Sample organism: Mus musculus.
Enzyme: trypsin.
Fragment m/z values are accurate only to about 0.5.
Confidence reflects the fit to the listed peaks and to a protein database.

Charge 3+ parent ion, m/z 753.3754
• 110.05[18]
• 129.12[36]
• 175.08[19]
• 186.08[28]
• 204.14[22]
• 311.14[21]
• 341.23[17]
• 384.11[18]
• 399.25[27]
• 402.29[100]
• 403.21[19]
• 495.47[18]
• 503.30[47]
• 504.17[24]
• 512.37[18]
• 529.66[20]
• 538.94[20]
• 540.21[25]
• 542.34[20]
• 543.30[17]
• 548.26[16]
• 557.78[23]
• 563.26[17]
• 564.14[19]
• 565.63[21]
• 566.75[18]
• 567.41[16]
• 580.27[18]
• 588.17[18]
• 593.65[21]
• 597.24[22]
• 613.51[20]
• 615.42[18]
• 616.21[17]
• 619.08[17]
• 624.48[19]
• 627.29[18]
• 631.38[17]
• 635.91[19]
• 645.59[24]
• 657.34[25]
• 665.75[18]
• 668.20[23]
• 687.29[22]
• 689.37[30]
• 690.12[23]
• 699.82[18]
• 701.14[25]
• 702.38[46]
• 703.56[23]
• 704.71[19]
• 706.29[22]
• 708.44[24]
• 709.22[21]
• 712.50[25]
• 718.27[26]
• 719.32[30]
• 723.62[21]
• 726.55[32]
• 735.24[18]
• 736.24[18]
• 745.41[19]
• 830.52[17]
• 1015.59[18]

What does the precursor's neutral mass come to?
2257.104 Da, from (m/z − 1.00728) × 3.

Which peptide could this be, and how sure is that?
QKAAQQAASSSGQGQQAQTPTGK, 99%

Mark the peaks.
204.14 y2, 402.29 y4, 503.30 y5, 631.38 y6, 702.38 y7, 830.52 y8, 1015.59 y10, 399.25 b4, 726.55 b7, 708.44 b7-18, 129.12 y1-18 or b2(2+), 403.21 y4+i, 703.56 y7+i

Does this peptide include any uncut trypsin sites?
1; cleavage was missed after K2.

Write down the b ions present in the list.
b4 and b7.